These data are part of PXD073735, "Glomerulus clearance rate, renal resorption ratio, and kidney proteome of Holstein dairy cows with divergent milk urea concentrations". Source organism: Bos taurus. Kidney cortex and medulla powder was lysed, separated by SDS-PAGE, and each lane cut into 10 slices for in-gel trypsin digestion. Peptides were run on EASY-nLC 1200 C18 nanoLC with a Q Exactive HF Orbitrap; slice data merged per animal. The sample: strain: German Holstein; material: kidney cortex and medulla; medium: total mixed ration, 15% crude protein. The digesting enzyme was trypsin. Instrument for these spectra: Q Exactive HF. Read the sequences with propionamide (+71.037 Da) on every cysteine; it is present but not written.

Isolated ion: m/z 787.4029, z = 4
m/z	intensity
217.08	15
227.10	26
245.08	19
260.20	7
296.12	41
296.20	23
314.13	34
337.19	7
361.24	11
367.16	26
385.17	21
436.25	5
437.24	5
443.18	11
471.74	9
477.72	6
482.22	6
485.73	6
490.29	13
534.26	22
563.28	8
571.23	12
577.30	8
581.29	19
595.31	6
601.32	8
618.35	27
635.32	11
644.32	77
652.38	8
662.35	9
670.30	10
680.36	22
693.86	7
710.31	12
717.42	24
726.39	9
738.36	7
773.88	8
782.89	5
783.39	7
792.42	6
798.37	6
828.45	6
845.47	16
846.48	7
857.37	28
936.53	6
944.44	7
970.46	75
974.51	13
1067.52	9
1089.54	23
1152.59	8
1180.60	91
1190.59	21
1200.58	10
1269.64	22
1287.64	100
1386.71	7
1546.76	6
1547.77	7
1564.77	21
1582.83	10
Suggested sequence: DEASGLHFLPLPESAPVVPTDEQVQETLK (prob. 0.99)
Molecular formula: C140H220N34O48
Precursor mass error: +0.2 ppm
Matched intensity: 85%
Bond coverage: 18 of 28
Source protein: Epiplakin 1 (EPPK1, A0A3Q1LMV9)
Residues: 1104-1132
Organism: Bos taurus
Observed mass: 3145.582 Da
Order taken from the database: D1-E2, A3-H7, P12-A15, P16-V17, L28-K29
Fragment assignments: 217.08: a2; 227.10: internal PE; 245.08: b2; 260.20: y2; 296.12: internal PES-H2O; 296.20: internal PVV; 314.13: internal PES; 361.24: y3; 385.17: internal PESA; 437.24: internal PLPE; 443.18: internal PTDE; 482.22: internal PESAP; 485.73: b9++; 490.29: y4; 534.26: b10++; 571.23: internal PTDEQ; 581.29: internal PESAPV; 595.31: internal PLPESA; 601.32: y5-NH3; 618.35: y5; 635.32: y11-H2O++; 644.32: y11++; 670.30: internal PTDEQV; 693.86: y12++; 710.31: b7; 717.42: y6; 738.36: b14-H2O++; 773.88: b15-H2O++; 782.89: b15++; 783.39: y14-NH3++; 828.45: y7-NH3; 845.47: y7; 857.37: b8; 970.46: b9; 974.51: y8; 1067.52: b10; 1089.54: y9; 1180.60: b11; 1190.59: y10; 1269.64: y11-H2O; 1287.64: y11; 1386.71: y12; 1546.76: b15-H2O; 1547.77: b15-H2O 13C; 1564.77: b15; 1582.83: y14